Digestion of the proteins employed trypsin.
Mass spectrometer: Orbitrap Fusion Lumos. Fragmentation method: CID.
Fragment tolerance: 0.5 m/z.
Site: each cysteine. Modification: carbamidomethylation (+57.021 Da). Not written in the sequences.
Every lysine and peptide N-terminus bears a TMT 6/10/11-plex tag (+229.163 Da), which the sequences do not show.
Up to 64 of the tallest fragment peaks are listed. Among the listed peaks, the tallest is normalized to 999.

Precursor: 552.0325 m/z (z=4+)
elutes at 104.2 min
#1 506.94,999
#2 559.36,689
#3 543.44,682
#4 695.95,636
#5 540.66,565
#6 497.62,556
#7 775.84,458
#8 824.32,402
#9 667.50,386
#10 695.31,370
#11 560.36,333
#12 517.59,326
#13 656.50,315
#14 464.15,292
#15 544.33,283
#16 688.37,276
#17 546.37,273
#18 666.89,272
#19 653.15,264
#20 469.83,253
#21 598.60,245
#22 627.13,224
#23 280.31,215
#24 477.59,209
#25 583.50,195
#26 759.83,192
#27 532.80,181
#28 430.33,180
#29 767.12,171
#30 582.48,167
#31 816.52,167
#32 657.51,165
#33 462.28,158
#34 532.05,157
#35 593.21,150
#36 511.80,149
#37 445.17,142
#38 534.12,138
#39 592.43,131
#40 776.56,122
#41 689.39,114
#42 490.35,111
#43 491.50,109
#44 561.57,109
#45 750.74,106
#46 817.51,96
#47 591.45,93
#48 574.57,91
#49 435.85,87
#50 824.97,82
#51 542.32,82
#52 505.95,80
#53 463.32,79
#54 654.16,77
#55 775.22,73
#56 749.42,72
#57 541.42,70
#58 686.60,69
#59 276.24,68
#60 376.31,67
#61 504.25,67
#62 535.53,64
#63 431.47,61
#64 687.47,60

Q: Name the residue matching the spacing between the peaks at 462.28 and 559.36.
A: The two peaks differ by 97.08; this matches proline (P), residue mass 97.05.

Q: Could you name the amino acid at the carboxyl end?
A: Arginine, symbol R.

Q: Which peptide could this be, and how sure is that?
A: AELICHLEHGQEPWTR - near certain, 99%

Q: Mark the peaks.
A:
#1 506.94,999 b11+++
#2 559.36,689 y4+
#3 543.44,682 b3+
#4 695.95,636 ?
#5 540.66,565 ?
#6 497.62,556 ?
#7 775.84,458 y12++
#8 824.32,402 b12++
#9 667.50,386 ?
#10 695.31,370 y11++ or b10++
#11 560.36,333 y4+ isotope
#12 517.59,326 y12+++
#13 656.50,315 b4+
#14 464.15,292 y11+++ or b10+++
#15 544.33,283 b3+ isotope
#16 688.37,276 y5+
#17 546.37,273 ?
#18 666.89,272 b9++
#19 653.15,264 ?
#20 469.83,253 ?
#21 598.60,245 b8++
#22 627.13,224 y10++
#23 280.31,215 y4++
#24 477.59,209 b6++
#25 583.50,195 ?
#26 759.83,192 ?
#27 532.80,181 ?
#28 430.33,180 b2+
#29 767.12,171 ?
#30 582.48,167 ?
#31 816.52,167 y6+ or b5+
#32 657.51,165 b4+ isotope
#33 462.28,158 y3+
#34 532.05,157 ?
#35 593.21,150 ?
#36 511.80,149 ?
#37 445.17,142 ?
#38 534.12,138 b7++
#39 592.43,131 ?
#40 776.56,122 ?
#41 689.39,114 y5+ isotope
#42 490.35,111 ?
#43 491.50,109 ?
#44 561.57,109 ?
#45 750.74,106 ?
#46 817.51,96 ?
#47 591.45,93 ?
#48 574.57,91 ?
#49 435.85,87 ?
#50 824.97,82 ?
#51 542.32,82 y4-NH3+
#52 505.95,80 y8++
#53 463.32,79 ?
#54 654.16,77 ?
#55 775.22,73 ?
#56 749.42,72 ?
#57 541.42,70 ?
#58 686.60,69 ?
#59 276.24,68 y2+
#60 376.31,67 ?
#61 504.25,67 ?
#62 535.53,64 ?
#63 431.47,61 b2+ isotope
#64 687.47,60 ?

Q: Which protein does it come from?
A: Zinc finger protein 264 (ZNF264, O43296), residues 60 to 75.